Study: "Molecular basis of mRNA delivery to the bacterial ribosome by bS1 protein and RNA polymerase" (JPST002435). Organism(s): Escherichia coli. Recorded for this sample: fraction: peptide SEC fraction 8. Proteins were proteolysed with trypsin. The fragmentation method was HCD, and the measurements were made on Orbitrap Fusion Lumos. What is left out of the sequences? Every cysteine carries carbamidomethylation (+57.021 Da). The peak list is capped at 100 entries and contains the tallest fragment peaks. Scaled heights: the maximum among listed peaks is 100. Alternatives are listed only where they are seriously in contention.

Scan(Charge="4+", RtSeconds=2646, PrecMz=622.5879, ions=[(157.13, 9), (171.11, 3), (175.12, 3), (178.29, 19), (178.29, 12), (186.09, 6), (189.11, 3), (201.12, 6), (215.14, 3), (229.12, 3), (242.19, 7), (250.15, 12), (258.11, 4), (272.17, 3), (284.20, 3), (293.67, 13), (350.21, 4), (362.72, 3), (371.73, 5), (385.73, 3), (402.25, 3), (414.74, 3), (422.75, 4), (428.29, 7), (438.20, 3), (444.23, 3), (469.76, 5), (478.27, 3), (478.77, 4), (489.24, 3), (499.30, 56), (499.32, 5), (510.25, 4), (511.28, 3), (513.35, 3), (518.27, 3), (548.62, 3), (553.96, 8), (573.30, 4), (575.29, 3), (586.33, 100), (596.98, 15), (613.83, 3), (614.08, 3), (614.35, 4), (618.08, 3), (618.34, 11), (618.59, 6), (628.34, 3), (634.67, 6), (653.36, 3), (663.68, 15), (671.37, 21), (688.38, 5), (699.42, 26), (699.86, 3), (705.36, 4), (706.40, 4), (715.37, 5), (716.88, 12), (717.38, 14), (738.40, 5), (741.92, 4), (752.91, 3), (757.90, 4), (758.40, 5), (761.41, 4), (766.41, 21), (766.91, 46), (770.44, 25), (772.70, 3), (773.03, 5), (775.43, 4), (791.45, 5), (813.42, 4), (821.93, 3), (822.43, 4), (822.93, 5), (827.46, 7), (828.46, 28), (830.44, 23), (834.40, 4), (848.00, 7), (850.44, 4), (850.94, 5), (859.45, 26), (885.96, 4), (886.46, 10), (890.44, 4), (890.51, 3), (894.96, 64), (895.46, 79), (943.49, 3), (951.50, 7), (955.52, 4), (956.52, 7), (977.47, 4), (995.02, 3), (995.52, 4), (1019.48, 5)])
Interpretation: KTVVADGVGQGYKEVQEISPNLR
Confidence in the match: confident, 99%
Close rivals: none in contention
Modifications: none; Elemental formula: C108H179N31O36; Intensity explained: 80%
Peak identities:
| m/z | ion |
|---|---|
| 171.11 | int(VA) |
| 175.12 | y1 |
| 186.09 | int(GQ) |
| 201.12 | int(TV) |
| 229.12 | int(EV) |
| 250.15 | y4++ |
| 258.11 | int(QE) |
| 293.67 | y5++ |
| 350.21 | y6++ |
| 385.73 | b8++ |
| 402.25 | y3 |
| 414.74 | y7++ |
| 428.29 | b4 |
| 478.27 | b10++ |
| 478.77 | y8++ |
| 499.30 | y4 |
| 499.32 | b5 |
| 511.28 | b15+++ |
| 553.96 | b16+++ |
| 573.30 | y15+++ |
| 586.33 | y5 |
| 596.98 | b17+++ |
| 614.35 | b6 |
| 618.08 | p-H2O++++ |
| 618.34 | p-NH3++++ |
| 618.59 | p-NH3++++ 13C |
| 634.67 | b18+++ |
| 653.36 | b7-H2O |
| 663.68 | b19+++ |
| 671.37 | b7 |
| 699.42 | y6 |
| 716.88 | b14++ |
| 717.38 | b14++ 13C |
| 738.40 | y12++ |
| 757.90 | b15-NH3++ |
| 758.40 | y13-NH3++ |
| 766.41 | b15++ |
| 766.91 | y13++ |
| 770.44 | b8 |
| 821.93 | b16-NH3++ |
| 822.43 | y14-NH3++ |
| 822.93 | y14-NH3++ 13C |
| 827.46 | b9 |
| 828.46 | y7 |
| 830.44 | b16++ |
| 850.44 | y15-H2O++ |
| 850.94 | y15-NH3++ |
| 859.45 | y15++ |
| 885.96 | b17-H2O++ |
| 886.46 | b17-NH3++ |
| 894.96 | b17++ |
| 895.46 | b17++ 13C |
| 951.50 | b18++ |
| 955.52 | b10 |
| 956.52 | y8 |
| 995.02 | b19++ |
| 995.52 | b11-NH3 |